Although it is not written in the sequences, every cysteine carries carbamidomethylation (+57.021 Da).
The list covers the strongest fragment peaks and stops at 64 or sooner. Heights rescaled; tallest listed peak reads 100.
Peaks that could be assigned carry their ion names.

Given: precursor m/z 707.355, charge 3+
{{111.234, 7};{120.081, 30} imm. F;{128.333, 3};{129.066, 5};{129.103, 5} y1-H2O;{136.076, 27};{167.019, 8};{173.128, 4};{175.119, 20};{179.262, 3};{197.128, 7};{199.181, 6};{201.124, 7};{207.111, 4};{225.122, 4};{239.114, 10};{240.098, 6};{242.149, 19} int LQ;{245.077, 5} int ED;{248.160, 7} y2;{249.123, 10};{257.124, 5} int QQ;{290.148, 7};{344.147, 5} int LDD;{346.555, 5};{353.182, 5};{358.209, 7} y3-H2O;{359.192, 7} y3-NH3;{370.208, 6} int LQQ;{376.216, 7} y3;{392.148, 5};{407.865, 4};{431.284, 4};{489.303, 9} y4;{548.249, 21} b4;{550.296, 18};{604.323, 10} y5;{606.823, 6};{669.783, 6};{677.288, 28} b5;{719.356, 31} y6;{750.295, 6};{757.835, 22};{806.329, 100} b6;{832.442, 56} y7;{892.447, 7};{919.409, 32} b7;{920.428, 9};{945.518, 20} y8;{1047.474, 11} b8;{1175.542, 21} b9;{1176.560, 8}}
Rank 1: RFEDEELQQILDDIQTK
Confidence: high
Formula: C91H146N24O34
Bond coverage: 12 of 16

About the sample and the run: Species sampled: Homo sapiens. Fragmentation = HCD.